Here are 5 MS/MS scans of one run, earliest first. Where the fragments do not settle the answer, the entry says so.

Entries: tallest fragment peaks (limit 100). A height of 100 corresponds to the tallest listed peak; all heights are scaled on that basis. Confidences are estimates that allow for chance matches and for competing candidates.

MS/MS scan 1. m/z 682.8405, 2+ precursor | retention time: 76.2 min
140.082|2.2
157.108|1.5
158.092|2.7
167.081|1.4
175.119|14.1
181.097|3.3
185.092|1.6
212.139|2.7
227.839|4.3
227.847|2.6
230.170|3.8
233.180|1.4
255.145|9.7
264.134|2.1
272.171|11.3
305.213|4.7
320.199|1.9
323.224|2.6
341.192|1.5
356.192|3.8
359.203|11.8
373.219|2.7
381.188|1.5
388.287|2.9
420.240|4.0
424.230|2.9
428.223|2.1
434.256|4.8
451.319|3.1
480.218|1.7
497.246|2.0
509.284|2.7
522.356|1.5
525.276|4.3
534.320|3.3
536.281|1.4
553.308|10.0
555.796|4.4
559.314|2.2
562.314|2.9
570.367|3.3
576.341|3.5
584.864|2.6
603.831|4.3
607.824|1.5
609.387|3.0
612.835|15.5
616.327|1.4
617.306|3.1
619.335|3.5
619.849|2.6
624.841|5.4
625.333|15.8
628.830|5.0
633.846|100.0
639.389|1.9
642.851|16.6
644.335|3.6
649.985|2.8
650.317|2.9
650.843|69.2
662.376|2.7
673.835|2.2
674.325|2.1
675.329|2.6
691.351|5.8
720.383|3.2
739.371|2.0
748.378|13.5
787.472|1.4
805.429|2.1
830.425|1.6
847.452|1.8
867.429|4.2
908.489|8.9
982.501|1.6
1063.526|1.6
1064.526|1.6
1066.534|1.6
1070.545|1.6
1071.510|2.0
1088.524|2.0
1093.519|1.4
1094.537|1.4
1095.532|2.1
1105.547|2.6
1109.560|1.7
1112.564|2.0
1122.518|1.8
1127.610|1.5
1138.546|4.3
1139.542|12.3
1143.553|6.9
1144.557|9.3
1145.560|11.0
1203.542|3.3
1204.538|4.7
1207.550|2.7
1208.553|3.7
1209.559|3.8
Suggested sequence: [+304.2071]-EQGEPM[+15.9949]TPR
Assignment confidence: highly likely, 90%
Lower-ranked matches: none
Modified residues: a TMTpro tag on the N-terminus and oxidation on M6
Error: -4.5 ppm
Cleavages seen: 7 of 8
Species: Homo sapiens
Matched peaks: 157.108 y1-H2O | 158.092 y1-NH3 | 175.119 y1 | 255.145 y2-NH3 | 272.171 y2 | 305.213 cleaved tag | 356.192 y3-NH3 | 373.219 y3 | 434.256 b1 | 534.320 a2 | 553.308 y5-CH4SO | 562.314 b2 | 617.306 y5 | 619.335 b3 | 650.843 prec-CH4SO^2 | 673.835 prec-H2O^2 | 674.325 prec-NH3^2 | 720.383 a4 | 739.371 y7-CH4SO | 748.378 b4 | 867.429 y8-CH4SO | 1093.519 b7

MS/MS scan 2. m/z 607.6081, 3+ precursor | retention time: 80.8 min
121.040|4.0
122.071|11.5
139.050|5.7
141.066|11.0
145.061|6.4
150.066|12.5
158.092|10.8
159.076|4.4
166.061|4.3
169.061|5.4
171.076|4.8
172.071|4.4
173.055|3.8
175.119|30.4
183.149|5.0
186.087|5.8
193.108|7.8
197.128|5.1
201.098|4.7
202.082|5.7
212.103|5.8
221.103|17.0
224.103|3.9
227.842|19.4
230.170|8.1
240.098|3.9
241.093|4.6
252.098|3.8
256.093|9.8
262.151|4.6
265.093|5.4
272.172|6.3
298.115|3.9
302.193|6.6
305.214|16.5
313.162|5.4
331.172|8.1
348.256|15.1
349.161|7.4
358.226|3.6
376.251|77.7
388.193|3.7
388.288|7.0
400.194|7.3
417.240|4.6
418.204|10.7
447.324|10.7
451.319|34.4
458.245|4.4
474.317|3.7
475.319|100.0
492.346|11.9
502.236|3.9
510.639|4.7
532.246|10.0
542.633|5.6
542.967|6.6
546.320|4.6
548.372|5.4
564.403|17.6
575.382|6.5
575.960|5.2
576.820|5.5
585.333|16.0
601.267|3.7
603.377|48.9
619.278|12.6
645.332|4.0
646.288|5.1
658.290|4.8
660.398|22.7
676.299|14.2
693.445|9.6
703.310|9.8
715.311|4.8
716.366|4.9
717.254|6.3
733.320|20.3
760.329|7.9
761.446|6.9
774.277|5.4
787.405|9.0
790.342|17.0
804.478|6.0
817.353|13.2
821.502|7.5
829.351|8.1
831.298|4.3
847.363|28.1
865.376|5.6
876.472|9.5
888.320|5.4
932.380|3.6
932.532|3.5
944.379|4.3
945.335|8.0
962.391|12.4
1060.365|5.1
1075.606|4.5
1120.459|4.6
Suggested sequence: [+304.2071]-AVQGTDGGGGSNSS[+79.9663]SR
Assignment confidence: more likely than not, 75%
Lower-ranked matches: [+304.2071]-AVQGTDGGGGSNS[+79.9663]SSR (less likely, 10%); [+304.2071]-AVQGTDGGGGSNSSS[+79.9663]R (less likely, 10%)
The doubt is over which residue is modified.
Species: Homo sapiens
Matched peaks for the leading candidate: 141.066 int GT-H2O | 145.061 int GS | 158.092 y1-NH3 | 159.076 int GT | 172.071 int GGG | 173.055 int DG | 175.119 y1 | 186.087 int QG | 202.082 int SN | 262.151 y2 | 305.214 cleaved tag | 331.172 y3-H3PO4 | 348.256 a1 | 376.251 b1 | 418.204 y4-H3PO4 | 447.324 a2 | 475.319 b2 | 532.246 y5-H3PO4 | 575.382 a3 | 603.377 b3 | 619.278 y6-H3PO4 | 660.398 b4 | 676.299 y7-H3PO4 | 717.254 y6 | 733.320 y8-H3PO4 | 761.446 b5 | 774.277 y7 | 790.342 y9-H3PO4 | 831.298 y8 | 847.363 y10-H3PO4 | 876.472 b6 | 888.320 y9 | 945.335 y10 | 962.391 y11-H3PO4 | 1060.365 y11 | 1120.459 y13-H3PO4

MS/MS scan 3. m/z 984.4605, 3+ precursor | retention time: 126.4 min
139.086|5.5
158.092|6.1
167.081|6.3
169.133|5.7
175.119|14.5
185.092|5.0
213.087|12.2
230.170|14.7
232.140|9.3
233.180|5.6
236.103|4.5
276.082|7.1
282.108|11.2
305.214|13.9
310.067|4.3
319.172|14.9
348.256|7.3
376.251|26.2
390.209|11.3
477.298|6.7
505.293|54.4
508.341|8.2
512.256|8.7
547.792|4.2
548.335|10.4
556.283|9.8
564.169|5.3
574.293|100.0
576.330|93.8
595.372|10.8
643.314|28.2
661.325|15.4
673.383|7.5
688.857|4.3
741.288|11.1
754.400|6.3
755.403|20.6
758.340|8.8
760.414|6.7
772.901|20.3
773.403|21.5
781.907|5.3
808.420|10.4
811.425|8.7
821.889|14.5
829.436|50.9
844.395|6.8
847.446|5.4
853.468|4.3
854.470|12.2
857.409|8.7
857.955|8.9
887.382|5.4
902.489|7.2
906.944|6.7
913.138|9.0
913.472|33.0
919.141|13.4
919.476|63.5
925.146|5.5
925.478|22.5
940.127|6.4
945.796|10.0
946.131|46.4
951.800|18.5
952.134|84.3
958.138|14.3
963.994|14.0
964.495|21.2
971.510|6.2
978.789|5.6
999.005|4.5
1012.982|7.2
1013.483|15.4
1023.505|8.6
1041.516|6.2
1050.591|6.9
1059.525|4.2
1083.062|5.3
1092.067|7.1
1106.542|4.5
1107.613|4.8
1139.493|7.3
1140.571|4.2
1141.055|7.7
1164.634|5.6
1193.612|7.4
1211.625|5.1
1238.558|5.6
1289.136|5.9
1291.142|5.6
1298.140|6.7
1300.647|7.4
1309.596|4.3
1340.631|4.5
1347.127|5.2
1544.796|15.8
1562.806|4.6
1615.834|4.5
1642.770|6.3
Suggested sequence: [+304.2071]-AEAPSS[+79.9663]PDVAPAGK[+304.2071]EDS[+79.9663]PSASGR
Assignment confidence: almost certain, 98%
Lower-ranked matches: none
Modified residues: a TMTpro tag on the N-terminus, phosphorylation on S6, a TMTpro tag on K14 and phosphorylation on S17
Error: -0.4 ppm
Cleavages seen: 15 of 22
Species: Homo sapiens
Matched peaks: 158.092 y1-NH3 | 167.081 int PS-H2O | 175.119 y1 | 185.092 int PS | 213.087 int PD | 232.140 y2 | 305.214 cleaved tag | 319.172 y3 | 348.256 a1 | 376.251 b1 | 390.209 y4 | 477.298 a2 | 505.293 b2 | 548.335 a3 | 556.283 y6-H2O | 564.169 int PSS[+79.9663]PD | 574.293 y6 | 576.330 b3 | 643.314 y7-H3PO4 | 673.383 b4 | 688.857 y11-H3PO4^2 | 741.288 y7 | 758.340 y8-H3PO4 | 760.414 b5 | 772.901 y13-H3PO4^2 | 773.403 y13-H3PO4^2 isotope | 808.420 y14-H3PO4^2 | 821.889 y13^2 | 829.436 b6-H3PO4 | 857.409 y14^2 | 857.955 y15-H3PO4^2 | 887.382 y9-H3PO4 | 902.489 int PAGK[+304.2071]ED | 906.944 y15^2 | 951.800 prec-H3PO4^3 | 963.994 y17-H3PO4^2 | 964.495 y17-H3PO4^2 isotope | 978.789 prec-NH3^3 | 1012.982 y17^2 | 1013.483 y17^2 isotope | 1041.516 b8-H3PO4 | 1139.493 b8 | 1211.625 b10-H3PO4 | 1238.558 b9 | 1309.596 b10 | 1544.796 y13-H3PO4 | 1615.834 y14-H3PO4 | 1642.770 y13

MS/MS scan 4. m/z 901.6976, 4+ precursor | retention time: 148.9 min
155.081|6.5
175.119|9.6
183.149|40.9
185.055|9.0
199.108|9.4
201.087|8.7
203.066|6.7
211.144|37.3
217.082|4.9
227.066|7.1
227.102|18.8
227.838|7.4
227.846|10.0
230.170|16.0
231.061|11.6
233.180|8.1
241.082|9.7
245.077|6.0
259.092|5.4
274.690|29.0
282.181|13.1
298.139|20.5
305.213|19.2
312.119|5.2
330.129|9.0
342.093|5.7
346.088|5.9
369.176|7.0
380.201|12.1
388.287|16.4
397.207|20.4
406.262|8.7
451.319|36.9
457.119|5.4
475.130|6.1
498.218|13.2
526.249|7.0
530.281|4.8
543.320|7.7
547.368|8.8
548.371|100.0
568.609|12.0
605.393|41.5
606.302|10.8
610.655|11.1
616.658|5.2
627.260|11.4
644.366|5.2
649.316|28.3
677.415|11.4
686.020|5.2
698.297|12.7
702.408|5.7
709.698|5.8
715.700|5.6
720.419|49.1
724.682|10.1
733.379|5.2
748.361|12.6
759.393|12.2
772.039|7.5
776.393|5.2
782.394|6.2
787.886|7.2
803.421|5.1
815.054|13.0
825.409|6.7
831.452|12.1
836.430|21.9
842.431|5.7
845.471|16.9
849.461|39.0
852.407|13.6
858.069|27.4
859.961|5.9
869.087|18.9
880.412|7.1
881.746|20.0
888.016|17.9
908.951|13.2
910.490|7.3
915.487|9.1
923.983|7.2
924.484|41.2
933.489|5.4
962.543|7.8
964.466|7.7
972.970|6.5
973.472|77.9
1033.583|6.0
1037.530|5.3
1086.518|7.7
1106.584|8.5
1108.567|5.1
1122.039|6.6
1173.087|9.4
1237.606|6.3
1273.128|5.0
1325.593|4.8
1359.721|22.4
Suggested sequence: [+304.2071]-THTDS[+79.9663]SEK[+304.2071]ELEPEAAEEALENGPK[+304.2071]
Assignment confidence: about even, 55%
Lower-ranked matches: [+304.2071]-THTDSS[+79.9663]EK[+304.2071]ELEPEAAEEALENGPK[+304.2071] (less likely, 35%)
The doubt is over which residue is modified.
Species: Homo sapiens
Matched peaks for the leading candidate: 155.081 int GP | 199.108 int EP-CO | 201.087 int EA | 217.082 int TD | 227.102 int EP | 241.082 int EE-H2O | 259.092 int EE | 274.690 y2^2 | 298.139 int PEA | 305.213 cleaved tag | 312.119 int AEE-H2O | 330.129 int AEE | 369.176 int PEAA | 380.201 b4^2 | 406.262 b1 | 451.319 y1 | 498.218 int PEAAE | 543.320 b2 | 548.371 y2 | 568.609 b9^3 | 605.393 y3 | 606.302 b10^3 | 627.260 int PEAAEE | 644.366 b3 | 649.316 b11^3 | 702.408 y4-NH3 | 724.682 b13^3 | 748.361 b14^3 | 759.393 b4 | 772.039 b15^3 | 787.886 b8^2 | 803.421 b9-H3PO4^2 | 815.054 b16^3 | 831.452 y5-NH3 | 852.407 b9^2 | 858.069 b17^3 | 859.961 b10-H3PO4^2 | 881.746 b18^3 | 908.951 b10^2 | 924.484 b11-H3PO4^2 | 964.466 b11-H2O^2 | 973.472 b11^2 | 1037.530 b13-H3PO4^2 | 1086.518 b13^2 | 1108.567 b15-H3PO4^2 | 1122.039 b14^2 | 1173.087 b16-H3PO4^2 | 1237.606 b17-H3PO4^2 | 1273.128 b18-H3PO4^2

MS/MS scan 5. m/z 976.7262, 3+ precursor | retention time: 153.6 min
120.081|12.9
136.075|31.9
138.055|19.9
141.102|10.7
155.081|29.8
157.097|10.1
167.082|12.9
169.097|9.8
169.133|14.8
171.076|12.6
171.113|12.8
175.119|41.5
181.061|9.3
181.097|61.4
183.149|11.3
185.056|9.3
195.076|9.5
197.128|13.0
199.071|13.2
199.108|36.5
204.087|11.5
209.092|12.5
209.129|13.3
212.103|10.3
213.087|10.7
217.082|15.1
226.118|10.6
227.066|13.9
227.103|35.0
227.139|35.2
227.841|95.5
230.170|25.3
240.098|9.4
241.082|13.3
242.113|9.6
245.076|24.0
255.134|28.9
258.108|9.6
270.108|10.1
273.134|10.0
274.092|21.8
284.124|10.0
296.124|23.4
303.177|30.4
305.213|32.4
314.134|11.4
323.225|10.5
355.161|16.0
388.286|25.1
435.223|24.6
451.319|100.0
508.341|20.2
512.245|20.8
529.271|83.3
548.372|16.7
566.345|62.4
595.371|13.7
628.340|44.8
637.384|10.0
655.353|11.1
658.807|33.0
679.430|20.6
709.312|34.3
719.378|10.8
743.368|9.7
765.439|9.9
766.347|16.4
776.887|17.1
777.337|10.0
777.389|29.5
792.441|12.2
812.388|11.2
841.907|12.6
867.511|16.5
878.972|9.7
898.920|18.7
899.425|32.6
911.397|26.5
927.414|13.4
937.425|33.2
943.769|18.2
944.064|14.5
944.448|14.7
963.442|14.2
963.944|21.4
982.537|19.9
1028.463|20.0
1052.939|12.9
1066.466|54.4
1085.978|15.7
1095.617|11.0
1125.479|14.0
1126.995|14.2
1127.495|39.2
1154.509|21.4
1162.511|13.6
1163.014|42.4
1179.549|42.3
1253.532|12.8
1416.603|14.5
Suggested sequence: [+304.2071]-C[+57.0215]EDLDELHY[+79.9663]QDTDS[+79.9663]DVPEQR
Assignment confidence: highly likely, 95%
Lower-ranked matches: none
Modified residues: a TMTpro tag on the N-terminus, carbamidomethylation on C1, phosphorylation on Y9 and phosphorylation on S14
Error: +1.3 ppm
Cleavages seen: 10 of 19
Species: Homo sapiens
Matched peaks: 136.075 imm. Y | 175.119 y1 | 303.177 y2 | 305.213 cleaved tag | 355.161 int PEQ | 512.245 y4-NH3 | 529.271 y4 | 628.340 y5 | 658.807 b8^2 | 709.312 b3 | 743.368 y6 | 812.388 y7-H3PO4 | 927.414 y8-H3PO4 | 937.425 b5 | 944.064 prec-H3PO4^3 | 1028.463 y9-H3PO4 | 1066.466 b6 | 1179.549 b7

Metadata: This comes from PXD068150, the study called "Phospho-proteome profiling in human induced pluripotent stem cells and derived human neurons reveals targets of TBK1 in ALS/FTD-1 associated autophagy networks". The sample was obtained from Homo sapiens. Conditions of this sample: method: TMTpro 18-plex, Orbitrap HCD MS2. The proteins had been digested by trypsin. MS2 fragmentation method: HCD.